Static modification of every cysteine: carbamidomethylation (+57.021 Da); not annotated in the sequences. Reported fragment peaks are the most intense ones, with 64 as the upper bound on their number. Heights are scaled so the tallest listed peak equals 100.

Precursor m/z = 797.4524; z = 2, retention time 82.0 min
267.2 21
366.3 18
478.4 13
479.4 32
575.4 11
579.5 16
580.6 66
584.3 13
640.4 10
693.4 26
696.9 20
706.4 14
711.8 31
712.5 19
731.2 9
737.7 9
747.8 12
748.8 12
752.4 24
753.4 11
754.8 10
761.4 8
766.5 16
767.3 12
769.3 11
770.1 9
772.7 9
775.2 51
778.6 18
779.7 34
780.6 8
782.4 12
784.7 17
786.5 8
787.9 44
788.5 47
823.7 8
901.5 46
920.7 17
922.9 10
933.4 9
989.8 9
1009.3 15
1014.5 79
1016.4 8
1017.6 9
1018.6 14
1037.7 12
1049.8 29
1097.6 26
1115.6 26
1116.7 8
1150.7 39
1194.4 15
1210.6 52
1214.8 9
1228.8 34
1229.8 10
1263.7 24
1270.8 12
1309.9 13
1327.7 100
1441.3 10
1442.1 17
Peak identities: 267.2 y_2, 366.3 y_3, 479.4 y_4, 580.6 y_5, 693.4 y_6, 920.7 y_8, 1049.8 y_9, 1150.7 y_10, 1263.7 y_11, 712.5 y_12(2+), 901.5 b_8, 1014.5 b_9, 1115.6 b_10, 1228.8 b_11, 1327.7 b_12, 1097.6 b_10-H2O, 1210.6 b_11-H2O, 788.5 prec-H2O(2+), 1116.7 b_10 M+1, 1229.8 b_11 M+1
Plausible peptides:
1. VACITEQVLTLVNK(+6) 0.99
Elemental formula: C63[13C]6H122N18O22S | Monoisotopic mass: 1592.8903 Da | Precursor mass error: -0.0 ppm | Intensity explained: 53% | Backbone bonds with an ion: 10 of 13 | Protein match: Dolichyl-diphosphooligosaccharide--protein glycosyltransferase subunit 1 (Rpn1, Q91YQ5) | Position in protein: 476-489 | Species: Mus musculus

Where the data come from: The sample under study is from Mus musculus. Experimental condition: strain: TtT/GF; material: cultured cells; silac mix: vehicle (light) and SB431542 TGFβ receptor I inhibitor (heavy); fraction: fraction 23. Proteins were proteolysed with trypsin. The instrument used was LTQ Orbitrap. Fragment tolerance: 0.5 m/z.